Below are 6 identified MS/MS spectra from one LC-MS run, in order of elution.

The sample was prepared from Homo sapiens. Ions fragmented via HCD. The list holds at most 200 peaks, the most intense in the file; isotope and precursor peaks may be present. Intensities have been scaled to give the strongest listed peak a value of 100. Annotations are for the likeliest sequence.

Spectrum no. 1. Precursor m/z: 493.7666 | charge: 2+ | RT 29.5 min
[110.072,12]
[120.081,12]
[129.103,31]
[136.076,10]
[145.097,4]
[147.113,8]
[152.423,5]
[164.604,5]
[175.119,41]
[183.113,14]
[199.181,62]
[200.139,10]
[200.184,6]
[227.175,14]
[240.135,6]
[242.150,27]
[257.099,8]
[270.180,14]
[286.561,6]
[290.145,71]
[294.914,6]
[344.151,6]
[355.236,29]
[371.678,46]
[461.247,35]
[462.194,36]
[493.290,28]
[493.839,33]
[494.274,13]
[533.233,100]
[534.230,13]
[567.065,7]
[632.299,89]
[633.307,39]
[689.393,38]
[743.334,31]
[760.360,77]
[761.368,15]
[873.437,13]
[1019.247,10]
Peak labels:
175.119 → y1
290.145 → y2
462.194 → y4
533.233 → y5
632.299 → y6
760.360 → y7
873.437 → y8
227.175 → b2
355.236 → b3
743.334 → y7-NH3
371.678 → y7-H2O 2+
199.181 → a2
242.150 → int LQ
200.184 → a2 isotope
633.307 → y6 isotope
761.368 → y7 isotope
Rank 1: ILQVAGDDR 99%

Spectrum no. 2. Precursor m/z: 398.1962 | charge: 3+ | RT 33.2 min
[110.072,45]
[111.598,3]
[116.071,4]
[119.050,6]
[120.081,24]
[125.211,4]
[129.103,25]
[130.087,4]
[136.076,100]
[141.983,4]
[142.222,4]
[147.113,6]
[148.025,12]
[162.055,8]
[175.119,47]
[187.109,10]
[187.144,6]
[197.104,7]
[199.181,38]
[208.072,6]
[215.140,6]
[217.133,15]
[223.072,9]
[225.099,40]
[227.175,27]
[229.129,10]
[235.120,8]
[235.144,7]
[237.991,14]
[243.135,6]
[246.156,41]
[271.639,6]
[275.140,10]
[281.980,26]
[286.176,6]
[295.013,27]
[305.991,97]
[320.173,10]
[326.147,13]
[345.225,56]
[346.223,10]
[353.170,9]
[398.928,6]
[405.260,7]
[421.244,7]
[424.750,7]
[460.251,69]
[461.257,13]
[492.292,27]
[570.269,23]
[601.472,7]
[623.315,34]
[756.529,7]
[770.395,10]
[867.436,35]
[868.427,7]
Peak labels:
175.119 → y1
246.156 → y2
345.225 → y3
460.251 → y4
623.315 → y5
867.436 → y7
326.147 → b3
570.269 → b5
229.129 → y2-NH3
197.104 → int SH-CO
225.099 → int SH
235.120 → int HP
110.072 → immonium H
120.081 → immonium F
136.076 → immonium Y
461.257 → y4 isotope
Rank 1: TSHPFYDVAR 99%

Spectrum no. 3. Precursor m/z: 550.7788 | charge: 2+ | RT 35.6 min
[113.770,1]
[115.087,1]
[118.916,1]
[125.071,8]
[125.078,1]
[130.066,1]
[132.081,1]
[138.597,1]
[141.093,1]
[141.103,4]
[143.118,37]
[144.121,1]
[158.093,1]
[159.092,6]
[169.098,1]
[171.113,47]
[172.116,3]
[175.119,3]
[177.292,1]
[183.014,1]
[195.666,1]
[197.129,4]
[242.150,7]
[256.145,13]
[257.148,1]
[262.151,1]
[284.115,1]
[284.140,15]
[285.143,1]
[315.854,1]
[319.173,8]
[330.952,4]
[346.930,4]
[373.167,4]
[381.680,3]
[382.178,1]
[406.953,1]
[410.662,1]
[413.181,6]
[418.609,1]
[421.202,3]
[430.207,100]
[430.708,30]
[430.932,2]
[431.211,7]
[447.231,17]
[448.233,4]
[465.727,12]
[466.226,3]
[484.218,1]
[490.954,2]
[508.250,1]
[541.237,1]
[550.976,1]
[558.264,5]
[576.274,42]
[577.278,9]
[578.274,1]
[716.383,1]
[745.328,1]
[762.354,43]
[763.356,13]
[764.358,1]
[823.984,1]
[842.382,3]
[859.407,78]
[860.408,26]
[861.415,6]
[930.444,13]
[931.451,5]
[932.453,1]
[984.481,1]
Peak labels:
175.119 → y1
262.151 → y2
319.173 → y3
447.231 → y4
576.274 → y5
762.354 → y6
381.680 → y6 2+
859.407 → y7
430.207 → y7 2+
930.444 → y8
465.727 → y8 2+
171.113 → b2
242.150 → b3
158.093 → y1-NH3
558.264 → y5-H2O
745.328 → y6-NH3
373.167 → y6-NH3 2+
842.382 → y7-NH3
421.202 → y7-H2O 2+
143.118 → a2
141.103 → int AP-CO
169.098 → int AP
256.145 → int PW-CO
284.140 → int PW
413.181 → int PWE
484.218 → int APWE
541.237 → int PWEQ
159.092 → immonium W
144.121 → a2 isotope
172.116 → b2 isotope
257.148 → int PW-CO isotope
285.143 → int PW isotope
382.178 → y6 2+ isotope
430.708 → y7 2+ isotope
431.211 → y7 2+ 2nd isotope
448.233 → y4 isotope
466.226 → y8 2+ isotope
577.278 → y5 isotope
763.356 → y6 isotope
764.358 → y6 2nd isotope
860.408 → y7 isotope
861.415 → y7 2nd isotope
931.451 → y8 isotope
932.453 → y8 2nd isotope
Rank 1: GLAPWEQGSR 99%

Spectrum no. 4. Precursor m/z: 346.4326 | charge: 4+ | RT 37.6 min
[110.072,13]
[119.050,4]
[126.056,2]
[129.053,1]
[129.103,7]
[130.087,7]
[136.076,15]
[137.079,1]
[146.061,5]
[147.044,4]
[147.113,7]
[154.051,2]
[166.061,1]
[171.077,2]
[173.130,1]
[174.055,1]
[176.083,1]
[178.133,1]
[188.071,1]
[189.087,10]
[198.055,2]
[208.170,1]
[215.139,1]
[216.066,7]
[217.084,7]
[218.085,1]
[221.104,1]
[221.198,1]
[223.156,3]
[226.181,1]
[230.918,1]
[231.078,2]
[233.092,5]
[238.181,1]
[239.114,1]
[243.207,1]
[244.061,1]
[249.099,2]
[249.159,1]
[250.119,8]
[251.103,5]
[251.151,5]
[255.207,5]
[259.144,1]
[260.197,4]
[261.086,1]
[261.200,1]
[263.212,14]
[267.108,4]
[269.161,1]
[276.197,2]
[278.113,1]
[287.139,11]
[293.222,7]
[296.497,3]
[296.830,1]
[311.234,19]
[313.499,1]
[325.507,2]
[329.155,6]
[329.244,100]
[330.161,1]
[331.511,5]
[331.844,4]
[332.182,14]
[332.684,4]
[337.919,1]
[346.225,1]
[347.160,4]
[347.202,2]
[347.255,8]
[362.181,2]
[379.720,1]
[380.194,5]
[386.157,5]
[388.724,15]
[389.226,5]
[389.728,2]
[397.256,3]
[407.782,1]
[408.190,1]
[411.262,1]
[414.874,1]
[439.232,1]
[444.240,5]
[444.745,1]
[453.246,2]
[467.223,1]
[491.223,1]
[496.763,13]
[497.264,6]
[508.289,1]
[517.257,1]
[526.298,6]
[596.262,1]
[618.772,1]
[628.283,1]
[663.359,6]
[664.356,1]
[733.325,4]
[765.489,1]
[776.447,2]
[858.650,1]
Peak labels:
147.113 → y1
260.197 → y2
397.256 → y3
526.298 → y4
663.359 → y5
332.182 → y5 2+
776.447 → y6
388.724 → y6 2+
453.246 → y7 2+
496.763 → y8 2+
331.511 → y8 3+
278.113 → b2
129.103 → y1-H2O
130.087 → y1-NH3
508.289 → y4-H2O
379.720 → y6-H2O 2+
444.240 → y7-H2O 2+
261.086 → b2-NH3
250.119 → a2
362.181 → int ELH-H2O
380.194 → int ELH
467.223 → int SELH
110.072 → immonium H
136.076 → immonium Y
137.079 → immonium Y isotope
261.200 → y2 isotope
331.844 → y8 3+ isotope
332.684 → y5 2+ isotope
389.226 → y6 2+ isotope
389.728 → y6 2+ 2nd isotope
444.745 → y7-H2O 2+ isotope
497.264 → y8 2+ isotope
Rank 1: NYLSELHEHLK 99%

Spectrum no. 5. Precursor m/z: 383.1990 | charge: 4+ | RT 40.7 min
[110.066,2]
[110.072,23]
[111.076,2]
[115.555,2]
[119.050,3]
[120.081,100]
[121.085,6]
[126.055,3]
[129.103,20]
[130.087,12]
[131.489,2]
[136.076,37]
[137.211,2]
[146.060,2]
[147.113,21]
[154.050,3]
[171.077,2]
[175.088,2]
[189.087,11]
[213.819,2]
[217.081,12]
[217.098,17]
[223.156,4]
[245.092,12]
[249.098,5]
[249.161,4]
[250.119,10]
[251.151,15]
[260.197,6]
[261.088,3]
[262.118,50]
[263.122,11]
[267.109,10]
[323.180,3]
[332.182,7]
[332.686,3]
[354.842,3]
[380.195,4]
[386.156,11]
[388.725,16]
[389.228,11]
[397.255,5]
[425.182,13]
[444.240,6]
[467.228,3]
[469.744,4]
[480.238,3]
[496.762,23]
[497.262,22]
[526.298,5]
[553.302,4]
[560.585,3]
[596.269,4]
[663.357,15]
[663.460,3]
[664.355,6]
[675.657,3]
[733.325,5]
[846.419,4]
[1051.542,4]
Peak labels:
147.113 → y1
260.197 → y2
397.255 → y3
526.298 → y4
663.357 → y5
332.182 → y5 2+
388.725 → y6 2+
496.762 → y8 2+
553.302 → y9 2+
262.118 → b2
425.182 → b3
129.103 → y1-H2O
130.087 → y1-NH3
323.180 → y5-H2O 2+
444.240 → y7-H2O 2+
245.092 → b2-NH3
189.087 → int SE-CO
217.081 → int SE
223.156 → int LH-CO
249.098 → int HE-H2O
251.151 → int LH
267.109 → int HE
380.195 → int ELH
467.228 → int SELH
110.072 → immonium H
120.081 → immonium F
136.076 → immonium Y
111.076 → immonium H isotope
121.085 → immonium F isotope
263.122 → b2 isotope
332.686 → y5 2+ isotope
389.228 → y6 2+ isotope
497.262 → y8 2+ isotope
664.355 → y5 isotope
Rank 1: FNYLSELHEHLK 99%

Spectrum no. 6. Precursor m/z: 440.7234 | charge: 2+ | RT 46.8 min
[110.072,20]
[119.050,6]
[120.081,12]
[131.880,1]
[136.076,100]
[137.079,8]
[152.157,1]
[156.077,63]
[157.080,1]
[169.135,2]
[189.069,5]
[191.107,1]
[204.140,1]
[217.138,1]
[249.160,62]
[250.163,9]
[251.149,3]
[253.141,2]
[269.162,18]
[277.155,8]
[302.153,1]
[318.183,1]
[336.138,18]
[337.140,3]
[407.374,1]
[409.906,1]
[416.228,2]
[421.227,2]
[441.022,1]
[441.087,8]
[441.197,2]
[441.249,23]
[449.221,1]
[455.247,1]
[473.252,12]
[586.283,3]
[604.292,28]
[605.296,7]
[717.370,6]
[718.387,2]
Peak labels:
156.077 → y1
269.162 → y2
416.228 → y3
473.252 → y4
604.292 → y5
717.370 → y6
277.155 → b2
251.149 → y2-H2O
249.160 → a2
189.069 → int MG
302.153 → int LMG
318.183 → int GFL
336.138 → int MGF
449.221 → int LMGF
110.072 → immonium H
120.081 → immonium F
136.076 → immonium Y
137.079 → immonium Y isotope
157.080 → y1 isotope
250.163 → a2 isotope
337.140 → int MGF isotope
605.296 → y5 isotope
Rank 1: YLMGFLH 99%